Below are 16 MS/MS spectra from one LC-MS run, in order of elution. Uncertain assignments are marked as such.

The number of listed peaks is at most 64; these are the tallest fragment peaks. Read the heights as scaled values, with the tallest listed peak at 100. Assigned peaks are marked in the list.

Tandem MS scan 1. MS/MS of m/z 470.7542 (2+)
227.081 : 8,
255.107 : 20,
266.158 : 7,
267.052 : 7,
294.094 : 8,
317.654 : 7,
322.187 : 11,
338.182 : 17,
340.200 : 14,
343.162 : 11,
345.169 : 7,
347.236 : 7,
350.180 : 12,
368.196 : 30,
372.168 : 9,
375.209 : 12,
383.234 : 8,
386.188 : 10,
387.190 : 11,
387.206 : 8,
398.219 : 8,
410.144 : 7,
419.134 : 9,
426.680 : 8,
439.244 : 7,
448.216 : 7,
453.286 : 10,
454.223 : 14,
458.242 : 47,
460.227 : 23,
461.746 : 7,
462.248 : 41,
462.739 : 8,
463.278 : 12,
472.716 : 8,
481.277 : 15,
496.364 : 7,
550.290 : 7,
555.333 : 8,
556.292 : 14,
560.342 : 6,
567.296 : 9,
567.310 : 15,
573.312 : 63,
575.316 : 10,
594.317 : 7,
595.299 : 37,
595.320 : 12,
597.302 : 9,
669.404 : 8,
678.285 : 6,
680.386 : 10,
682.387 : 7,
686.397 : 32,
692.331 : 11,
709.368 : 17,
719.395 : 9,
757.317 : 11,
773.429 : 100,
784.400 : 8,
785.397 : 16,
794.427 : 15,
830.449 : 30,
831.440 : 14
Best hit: no peptide assigned

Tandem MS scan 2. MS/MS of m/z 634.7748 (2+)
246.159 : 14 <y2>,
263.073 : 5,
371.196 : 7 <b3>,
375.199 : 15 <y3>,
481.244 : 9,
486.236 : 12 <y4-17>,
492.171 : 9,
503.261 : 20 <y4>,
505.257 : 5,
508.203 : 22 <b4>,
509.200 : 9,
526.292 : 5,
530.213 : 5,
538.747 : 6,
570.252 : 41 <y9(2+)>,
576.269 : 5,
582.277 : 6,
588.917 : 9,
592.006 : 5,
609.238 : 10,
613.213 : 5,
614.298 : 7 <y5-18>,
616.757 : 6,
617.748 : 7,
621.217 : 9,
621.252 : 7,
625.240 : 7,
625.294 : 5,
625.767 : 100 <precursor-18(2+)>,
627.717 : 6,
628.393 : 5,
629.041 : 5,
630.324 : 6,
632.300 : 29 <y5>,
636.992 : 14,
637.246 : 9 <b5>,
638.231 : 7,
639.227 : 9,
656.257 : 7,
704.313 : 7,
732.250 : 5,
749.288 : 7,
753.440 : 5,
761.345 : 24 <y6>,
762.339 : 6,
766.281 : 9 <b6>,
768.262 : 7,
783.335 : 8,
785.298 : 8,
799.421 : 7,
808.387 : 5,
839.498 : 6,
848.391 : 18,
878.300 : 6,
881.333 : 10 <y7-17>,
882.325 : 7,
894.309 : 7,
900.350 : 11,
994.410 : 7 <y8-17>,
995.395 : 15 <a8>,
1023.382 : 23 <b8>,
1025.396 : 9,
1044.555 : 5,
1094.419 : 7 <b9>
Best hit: EQLDEEQEAR and a sodium ion in place of a proton (+21.982 Da), position not fixed by the fragments
Confidence: very likely

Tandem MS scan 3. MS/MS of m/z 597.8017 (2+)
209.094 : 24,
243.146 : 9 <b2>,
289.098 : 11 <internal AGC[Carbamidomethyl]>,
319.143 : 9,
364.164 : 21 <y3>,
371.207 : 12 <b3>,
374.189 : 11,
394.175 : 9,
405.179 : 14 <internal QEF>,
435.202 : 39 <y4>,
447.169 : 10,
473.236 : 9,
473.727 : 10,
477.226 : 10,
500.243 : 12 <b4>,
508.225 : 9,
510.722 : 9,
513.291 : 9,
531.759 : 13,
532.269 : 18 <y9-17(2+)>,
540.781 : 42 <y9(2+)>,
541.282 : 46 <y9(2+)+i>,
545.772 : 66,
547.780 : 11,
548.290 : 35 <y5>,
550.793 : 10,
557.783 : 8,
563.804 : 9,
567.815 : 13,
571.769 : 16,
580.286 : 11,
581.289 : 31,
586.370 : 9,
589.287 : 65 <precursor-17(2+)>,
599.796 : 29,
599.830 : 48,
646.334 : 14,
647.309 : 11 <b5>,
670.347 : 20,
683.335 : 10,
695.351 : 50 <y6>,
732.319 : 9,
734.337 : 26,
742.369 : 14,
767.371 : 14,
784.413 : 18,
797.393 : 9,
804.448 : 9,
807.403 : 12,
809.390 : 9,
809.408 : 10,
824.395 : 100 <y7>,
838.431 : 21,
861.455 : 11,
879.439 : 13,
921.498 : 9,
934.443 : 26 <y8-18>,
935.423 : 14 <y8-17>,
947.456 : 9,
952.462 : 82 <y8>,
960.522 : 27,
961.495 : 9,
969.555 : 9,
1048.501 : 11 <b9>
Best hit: NKQEFIAGC[Carbamidomethyl]K
Confidence: near certain
Precursor error: +2.1 ppm

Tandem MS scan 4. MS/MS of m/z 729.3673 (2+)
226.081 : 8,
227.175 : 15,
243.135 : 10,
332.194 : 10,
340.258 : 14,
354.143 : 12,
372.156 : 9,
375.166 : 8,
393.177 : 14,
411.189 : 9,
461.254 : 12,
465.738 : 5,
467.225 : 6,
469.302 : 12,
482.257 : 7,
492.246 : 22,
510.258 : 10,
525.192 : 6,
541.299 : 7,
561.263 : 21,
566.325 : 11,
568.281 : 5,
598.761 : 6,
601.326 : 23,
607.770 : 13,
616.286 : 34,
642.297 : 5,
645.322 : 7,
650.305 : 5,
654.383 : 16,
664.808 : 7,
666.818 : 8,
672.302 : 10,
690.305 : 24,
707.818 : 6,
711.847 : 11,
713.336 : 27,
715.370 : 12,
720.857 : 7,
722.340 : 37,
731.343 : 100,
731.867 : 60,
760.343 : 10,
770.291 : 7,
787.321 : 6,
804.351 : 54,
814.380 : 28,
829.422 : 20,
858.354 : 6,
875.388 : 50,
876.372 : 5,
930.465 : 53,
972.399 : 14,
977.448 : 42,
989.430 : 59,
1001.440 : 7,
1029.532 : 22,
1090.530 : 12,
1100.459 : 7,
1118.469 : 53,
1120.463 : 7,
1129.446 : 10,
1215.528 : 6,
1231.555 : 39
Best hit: none found

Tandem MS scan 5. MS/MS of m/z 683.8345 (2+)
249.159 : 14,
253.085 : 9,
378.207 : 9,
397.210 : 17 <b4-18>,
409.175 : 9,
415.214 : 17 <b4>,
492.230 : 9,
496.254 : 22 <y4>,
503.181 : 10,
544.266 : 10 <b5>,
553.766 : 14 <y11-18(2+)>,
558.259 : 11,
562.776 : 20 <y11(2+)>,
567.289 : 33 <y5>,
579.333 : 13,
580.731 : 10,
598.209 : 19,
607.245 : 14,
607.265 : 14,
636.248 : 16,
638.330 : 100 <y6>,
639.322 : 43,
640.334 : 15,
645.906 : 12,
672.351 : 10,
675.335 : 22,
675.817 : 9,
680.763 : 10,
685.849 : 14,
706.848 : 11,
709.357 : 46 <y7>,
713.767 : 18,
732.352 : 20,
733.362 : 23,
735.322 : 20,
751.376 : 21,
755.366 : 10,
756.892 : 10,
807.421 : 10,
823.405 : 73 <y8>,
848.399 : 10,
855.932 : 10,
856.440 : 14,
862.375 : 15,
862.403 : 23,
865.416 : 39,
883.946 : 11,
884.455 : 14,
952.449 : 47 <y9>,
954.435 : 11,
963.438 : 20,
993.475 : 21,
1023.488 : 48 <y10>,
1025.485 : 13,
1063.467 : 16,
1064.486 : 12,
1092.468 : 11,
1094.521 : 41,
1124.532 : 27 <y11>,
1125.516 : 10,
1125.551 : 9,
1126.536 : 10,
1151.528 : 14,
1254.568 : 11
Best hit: LETAENAAASSFR
Confidence: likely

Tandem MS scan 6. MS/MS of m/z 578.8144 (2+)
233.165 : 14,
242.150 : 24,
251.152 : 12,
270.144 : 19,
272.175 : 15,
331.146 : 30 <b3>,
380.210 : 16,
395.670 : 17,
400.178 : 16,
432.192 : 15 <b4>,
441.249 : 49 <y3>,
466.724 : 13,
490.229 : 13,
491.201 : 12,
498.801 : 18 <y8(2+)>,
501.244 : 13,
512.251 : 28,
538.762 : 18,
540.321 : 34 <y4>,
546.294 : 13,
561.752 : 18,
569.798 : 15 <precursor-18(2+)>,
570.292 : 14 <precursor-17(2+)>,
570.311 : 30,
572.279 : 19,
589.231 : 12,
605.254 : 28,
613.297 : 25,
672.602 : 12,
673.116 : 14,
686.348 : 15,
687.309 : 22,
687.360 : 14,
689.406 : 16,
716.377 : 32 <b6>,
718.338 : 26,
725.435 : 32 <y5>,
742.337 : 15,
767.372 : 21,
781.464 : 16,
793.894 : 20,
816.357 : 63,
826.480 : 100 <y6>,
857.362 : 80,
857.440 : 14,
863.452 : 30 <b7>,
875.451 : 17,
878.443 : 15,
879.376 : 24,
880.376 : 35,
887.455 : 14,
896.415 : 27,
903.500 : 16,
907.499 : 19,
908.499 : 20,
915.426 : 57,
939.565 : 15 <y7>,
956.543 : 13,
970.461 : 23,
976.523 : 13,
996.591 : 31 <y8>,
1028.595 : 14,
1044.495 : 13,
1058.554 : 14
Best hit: C[Carbamidomethyl]GITK[Carbamidomethyl]VFFK
Confidence: very likely
Precursor error: +2.8 ppm

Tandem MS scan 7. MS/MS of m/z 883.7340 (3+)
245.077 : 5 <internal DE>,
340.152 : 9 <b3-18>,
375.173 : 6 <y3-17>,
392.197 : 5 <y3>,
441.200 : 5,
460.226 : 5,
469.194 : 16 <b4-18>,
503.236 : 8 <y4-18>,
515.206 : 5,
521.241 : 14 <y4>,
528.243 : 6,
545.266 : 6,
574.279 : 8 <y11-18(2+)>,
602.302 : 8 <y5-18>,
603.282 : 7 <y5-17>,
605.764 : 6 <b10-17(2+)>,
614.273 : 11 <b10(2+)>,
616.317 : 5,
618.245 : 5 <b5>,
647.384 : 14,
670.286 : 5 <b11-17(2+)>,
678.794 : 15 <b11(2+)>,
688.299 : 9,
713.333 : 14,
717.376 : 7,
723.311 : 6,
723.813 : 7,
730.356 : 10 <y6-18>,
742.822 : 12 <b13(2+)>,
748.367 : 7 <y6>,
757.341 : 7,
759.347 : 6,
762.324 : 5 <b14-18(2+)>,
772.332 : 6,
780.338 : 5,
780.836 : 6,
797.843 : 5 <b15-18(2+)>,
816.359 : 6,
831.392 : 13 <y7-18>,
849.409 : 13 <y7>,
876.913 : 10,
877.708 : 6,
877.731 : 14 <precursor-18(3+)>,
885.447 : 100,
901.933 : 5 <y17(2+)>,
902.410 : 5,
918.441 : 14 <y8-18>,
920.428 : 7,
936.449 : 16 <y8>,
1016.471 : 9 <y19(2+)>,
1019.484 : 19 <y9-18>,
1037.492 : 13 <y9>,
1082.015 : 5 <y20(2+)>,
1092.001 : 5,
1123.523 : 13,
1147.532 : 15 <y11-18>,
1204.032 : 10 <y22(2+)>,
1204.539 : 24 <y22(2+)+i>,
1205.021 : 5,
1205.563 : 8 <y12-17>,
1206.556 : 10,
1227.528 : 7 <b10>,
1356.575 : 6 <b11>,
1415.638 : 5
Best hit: EIDEMNDRLE[Dehydrated]EAGGATSTQVEMNK
Confidence: toss-up
Alternatives: EIDEMND[Dehydrated]RLEEAGGATSTQVEMNK, long shot; EIDEMNDRLEE[Dehydrated]AGGATSTQVEMNK, long shot
Localization is not certain.

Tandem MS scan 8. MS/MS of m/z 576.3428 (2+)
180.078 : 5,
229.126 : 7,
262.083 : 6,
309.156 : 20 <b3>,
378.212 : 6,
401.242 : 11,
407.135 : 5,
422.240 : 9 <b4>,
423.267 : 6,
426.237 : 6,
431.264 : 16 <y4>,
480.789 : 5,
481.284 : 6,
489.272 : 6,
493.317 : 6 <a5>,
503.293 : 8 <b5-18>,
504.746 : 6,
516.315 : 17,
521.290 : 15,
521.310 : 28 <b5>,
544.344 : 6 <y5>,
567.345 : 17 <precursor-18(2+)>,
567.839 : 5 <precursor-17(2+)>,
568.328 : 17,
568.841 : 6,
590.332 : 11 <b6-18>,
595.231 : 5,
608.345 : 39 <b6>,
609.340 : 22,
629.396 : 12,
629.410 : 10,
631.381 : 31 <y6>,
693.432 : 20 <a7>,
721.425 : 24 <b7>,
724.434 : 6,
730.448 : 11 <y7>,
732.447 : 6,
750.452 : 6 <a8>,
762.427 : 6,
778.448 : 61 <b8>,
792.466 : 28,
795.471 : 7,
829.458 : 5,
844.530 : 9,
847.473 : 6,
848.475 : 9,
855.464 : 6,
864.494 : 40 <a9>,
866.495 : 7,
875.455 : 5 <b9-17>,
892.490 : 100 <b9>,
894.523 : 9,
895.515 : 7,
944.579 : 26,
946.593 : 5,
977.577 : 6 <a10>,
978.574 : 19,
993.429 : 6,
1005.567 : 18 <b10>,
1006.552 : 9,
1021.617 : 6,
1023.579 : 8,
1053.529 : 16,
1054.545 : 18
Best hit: QPT[Dehydrated]LVSIGNLK
Confidence: long shot

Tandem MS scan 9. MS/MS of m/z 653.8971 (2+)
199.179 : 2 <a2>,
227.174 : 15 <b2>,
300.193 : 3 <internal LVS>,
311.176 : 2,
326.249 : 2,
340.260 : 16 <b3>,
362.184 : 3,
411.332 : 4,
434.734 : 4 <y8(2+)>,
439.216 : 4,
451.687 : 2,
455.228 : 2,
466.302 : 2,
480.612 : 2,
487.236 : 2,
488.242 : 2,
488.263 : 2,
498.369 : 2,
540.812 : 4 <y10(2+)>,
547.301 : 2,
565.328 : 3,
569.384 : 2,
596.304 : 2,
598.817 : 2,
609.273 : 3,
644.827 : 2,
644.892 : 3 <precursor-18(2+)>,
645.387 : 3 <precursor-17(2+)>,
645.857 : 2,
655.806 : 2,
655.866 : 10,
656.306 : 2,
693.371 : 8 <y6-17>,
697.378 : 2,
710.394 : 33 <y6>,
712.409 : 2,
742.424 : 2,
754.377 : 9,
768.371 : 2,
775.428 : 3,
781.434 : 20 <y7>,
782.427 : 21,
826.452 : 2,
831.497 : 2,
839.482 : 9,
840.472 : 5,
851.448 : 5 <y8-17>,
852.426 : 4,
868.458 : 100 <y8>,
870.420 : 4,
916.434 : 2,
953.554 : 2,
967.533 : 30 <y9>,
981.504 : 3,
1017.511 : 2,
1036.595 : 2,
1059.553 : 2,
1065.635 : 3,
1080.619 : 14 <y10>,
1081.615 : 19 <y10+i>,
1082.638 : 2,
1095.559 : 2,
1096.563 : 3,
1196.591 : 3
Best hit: LILVSANT[Dehydrated]PQIR
Confidence: long shot

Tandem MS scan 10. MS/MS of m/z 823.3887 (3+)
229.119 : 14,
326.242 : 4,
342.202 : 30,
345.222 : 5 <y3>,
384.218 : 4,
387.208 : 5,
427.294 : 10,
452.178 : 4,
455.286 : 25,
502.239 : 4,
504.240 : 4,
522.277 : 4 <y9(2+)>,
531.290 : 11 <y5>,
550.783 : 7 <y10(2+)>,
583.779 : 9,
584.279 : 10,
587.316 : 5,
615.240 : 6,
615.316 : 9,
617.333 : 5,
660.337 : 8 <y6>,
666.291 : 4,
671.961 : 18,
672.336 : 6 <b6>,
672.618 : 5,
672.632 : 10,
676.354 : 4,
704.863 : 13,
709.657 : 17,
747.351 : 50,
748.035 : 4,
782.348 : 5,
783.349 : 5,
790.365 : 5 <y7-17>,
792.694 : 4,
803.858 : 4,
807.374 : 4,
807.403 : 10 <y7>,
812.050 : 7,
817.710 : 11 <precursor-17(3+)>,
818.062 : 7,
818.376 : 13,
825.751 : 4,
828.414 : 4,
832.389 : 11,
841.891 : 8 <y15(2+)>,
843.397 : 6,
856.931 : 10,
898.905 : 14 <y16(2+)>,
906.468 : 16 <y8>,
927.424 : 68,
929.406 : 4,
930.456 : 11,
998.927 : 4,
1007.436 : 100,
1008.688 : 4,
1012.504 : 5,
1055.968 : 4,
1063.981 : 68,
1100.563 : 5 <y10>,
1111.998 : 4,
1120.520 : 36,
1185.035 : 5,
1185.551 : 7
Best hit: AE[Methyl]ILC[Carbamidomethyl]ANC[Carbamidomethyl]DGHLGHVFEGEGLR
Confidence: long shot

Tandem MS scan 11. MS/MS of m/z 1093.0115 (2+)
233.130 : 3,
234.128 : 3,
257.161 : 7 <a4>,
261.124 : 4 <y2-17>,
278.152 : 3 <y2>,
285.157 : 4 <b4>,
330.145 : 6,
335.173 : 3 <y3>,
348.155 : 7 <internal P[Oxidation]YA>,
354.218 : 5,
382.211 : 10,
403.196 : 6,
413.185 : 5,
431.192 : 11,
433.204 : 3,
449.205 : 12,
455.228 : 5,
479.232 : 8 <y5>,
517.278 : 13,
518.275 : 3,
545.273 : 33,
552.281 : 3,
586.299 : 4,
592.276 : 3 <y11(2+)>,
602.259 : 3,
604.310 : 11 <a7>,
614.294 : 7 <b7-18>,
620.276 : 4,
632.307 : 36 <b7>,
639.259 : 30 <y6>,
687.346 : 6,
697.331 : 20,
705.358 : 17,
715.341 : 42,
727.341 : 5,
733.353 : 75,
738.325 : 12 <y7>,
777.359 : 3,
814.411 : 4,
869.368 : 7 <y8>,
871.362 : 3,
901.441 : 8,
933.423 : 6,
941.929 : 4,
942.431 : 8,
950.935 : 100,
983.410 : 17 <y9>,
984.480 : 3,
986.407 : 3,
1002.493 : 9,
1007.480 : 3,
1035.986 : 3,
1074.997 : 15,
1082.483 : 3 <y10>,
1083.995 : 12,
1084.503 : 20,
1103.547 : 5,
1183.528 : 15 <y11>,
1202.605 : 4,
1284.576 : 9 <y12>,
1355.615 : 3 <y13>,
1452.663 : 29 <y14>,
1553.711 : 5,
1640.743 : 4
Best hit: GGGLP[Oxidation]YAVPATTVNMVC[Carbamidomethyl]GSGMK selected as M+2
Confidence: toss-up

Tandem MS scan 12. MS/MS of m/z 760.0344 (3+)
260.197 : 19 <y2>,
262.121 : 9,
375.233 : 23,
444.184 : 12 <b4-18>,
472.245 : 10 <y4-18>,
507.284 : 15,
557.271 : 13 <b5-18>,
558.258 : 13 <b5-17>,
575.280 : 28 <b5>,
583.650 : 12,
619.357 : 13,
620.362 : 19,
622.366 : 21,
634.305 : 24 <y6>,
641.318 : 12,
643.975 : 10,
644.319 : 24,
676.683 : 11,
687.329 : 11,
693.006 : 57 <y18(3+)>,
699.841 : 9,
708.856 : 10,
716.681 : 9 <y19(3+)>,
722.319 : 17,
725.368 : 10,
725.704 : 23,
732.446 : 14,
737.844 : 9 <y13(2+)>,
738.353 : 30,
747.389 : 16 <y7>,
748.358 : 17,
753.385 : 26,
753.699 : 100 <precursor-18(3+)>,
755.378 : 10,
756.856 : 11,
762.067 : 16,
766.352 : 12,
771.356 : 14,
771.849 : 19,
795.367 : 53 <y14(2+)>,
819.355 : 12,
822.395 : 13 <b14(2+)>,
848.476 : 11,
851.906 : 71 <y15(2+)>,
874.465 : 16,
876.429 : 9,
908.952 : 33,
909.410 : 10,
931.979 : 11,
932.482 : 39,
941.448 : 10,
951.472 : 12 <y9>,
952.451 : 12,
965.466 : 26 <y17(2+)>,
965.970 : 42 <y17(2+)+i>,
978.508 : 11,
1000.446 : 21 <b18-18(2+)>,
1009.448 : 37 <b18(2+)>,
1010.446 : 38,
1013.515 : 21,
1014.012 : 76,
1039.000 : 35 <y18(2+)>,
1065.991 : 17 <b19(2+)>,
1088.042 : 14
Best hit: EAFNIIDHDRDGFISGDDLK selected as M+1
Confidence: near certain

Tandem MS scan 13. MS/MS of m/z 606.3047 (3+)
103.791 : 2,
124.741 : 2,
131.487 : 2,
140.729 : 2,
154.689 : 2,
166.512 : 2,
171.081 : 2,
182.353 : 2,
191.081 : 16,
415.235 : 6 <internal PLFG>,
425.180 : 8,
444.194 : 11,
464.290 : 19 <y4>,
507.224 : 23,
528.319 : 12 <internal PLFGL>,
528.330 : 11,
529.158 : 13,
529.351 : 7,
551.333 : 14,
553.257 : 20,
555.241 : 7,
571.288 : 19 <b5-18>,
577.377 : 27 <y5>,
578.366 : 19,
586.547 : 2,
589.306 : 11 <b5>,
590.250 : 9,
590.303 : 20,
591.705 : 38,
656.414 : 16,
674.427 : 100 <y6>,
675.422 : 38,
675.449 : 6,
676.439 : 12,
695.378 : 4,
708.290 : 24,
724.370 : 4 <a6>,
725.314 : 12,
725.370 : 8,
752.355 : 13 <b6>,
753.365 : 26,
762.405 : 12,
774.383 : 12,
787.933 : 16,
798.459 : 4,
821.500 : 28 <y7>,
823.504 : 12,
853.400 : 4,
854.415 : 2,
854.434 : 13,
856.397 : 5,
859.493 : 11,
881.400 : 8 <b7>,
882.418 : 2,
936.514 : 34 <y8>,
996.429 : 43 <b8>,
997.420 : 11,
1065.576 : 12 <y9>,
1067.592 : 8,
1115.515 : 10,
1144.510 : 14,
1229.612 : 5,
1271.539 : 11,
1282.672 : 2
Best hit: KYN[Ammonia-loss]SLYEDFPLFGLK
Confidence: long shot

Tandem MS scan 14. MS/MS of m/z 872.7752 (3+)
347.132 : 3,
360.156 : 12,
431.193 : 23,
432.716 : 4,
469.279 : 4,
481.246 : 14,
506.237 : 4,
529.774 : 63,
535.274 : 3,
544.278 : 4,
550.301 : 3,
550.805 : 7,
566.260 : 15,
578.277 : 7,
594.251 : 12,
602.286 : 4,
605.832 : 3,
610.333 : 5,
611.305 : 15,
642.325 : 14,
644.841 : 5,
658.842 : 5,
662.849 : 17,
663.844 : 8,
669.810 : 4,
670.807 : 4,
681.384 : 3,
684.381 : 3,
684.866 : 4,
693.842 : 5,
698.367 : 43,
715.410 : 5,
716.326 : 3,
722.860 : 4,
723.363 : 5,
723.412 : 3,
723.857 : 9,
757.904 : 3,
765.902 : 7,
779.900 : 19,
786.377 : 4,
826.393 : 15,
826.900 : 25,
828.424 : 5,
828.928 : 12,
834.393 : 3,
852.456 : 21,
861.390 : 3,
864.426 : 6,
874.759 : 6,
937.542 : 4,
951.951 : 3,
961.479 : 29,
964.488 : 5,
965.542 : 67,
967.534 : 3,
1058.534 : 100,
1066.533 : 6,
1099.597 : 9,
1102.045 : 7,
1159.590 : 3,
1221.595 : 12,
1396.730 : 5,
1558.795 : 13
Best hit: none found

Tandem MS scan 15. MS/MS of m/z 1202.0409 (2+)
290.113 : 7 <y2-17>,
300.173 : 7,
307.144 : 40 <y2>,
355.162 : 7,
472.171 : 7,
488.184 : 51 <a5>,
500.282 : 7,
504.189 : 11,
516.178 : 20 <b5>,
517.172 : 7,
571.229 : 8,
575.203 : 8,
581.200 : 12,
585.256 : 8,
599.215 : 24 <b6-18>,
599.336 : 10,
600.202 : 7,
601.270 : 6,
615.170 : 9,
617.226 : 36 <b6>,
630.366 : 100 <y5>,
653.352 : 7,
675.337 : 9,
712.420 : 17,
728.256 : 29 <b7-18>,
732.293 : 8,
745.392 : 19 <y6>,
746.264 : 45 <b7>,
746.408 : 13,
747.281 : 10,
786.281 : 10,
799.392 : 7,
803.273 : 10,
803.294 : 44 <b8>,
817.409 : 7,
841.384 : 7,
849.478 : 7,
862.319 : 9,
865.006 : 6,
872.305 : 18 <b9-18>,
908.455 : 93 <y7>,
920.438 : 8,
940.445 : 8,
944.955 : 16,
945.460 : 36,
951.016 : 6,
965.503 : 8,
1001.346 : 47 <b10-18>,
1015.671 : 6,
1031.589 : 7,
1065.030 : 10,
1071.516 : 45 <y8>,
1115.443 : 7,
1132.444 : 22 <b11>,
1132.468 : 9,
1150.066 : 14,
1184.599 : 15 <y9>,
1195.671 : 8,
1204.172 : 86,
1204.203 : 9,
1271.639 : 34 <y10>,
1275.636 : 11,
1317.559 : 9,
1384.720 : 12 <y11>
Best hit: C[Pyro-carbamidomethyl]DSGITEGSEISLYYDPLIC[Carbamidomethyl]K
Confidence: likely

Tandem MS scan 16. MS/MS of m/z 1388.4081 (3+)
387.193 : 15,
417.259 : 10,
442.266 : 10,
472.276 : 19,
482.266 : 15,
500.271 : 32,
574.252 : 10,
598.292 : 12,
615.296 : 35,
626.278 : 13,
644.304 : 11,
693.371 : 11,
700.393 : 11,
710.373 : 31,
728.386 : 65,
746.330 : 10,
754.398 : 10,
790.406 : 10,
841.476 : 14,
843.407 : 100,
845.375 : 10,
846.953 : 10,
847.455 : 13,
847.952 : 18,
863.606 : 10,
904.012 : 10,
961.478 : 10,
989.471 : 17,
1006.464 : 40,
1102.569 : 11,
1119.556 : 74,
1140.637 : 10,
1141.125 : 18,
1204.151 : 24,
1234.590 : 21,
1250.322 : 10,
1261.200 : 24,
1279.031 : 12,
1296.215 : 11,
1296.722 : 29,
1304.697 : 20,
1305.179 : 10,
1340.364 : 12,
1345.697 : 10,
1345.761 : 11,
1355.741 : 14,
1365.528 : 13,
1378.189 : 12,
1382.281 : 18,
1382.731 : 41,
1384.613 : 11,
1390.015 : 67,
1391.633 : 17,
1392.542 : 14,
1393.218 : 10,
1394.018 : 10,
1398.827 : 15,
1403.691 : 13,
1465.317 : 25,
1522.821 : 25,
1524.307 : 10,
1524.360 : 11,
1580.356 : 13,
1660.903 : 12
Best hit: unknown

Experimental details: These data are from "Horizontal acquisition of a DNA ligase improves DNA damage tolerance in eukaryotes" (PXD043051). Sample organism: Adineta vaga. The sample: material: whole animal soluble protein extract. Peptides were produced with trypsin as the protease. Instrument of acquisition: timsTOF Pro.